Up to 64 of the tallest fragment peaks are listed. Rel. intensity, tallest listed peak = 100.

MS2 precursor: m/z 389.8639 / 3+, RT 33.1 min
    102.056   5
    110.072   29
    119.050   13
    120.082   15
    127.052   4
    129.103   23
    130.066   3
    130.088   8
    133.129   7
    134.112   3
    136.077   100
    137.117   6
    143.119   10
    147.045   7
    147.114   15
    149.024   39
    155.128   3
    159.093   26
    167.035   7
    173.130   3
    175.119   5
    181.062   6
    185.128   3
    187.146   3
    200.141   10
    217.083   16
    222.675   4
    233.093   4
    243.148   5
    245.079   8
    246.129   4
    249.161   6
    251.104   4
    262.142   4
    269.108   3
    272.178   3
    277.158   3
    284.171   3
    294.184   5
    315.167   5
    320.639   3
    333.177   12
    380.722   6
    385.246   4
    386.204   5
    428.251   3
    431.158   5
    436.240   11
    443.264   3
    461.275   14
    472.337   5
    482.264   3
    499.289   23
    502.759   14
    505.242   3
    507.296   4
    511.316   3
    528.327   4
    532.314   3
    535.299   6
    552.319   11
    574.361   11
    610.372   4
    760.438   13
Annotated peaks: 102.056 (Imm-E); 129.103 (y1-H2O); 130.088 (y1-NH3); 136.077 (Imm-Y); 147.114 (y1); 159.093 (Imm-W); 200.141 (internal KA); 217.083 (internal DE-CO); 245.079 (internal DE); 251.104 (a2); 262.142 (y2); 315.167 (y3-H2O); 333.177 (y3); 380.722 (y6 2+); 428.251 (internal IKAD); 431.158 (internal DEW); 436.240 (y7-H2O 2+); 443.264 (y4-H2O); 461.275 (y4); 502.759 (y8 2+); 574.361 (y5); 760.438 (y6)
First choice: YDEWIKADK [confident]
Formula: C54H78N12O17
Calculated mass: 1166.5608 Da
Cleavages seen: 7 of 8
Observed mass: 1166.570 Da

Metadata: The sample under study is from Homo sapiens. Sample details: extract: whole proteome; method: triplex SILAC (light/medium/heavy), basic reversed-phase fractionation, Q Exactive; silac mix: light DMSO, medium lenalidomide 1 uM, heavy lenalidomide 10 uM; fraction: 20. The protease used was trypsin. Fragmentation mode: HCD.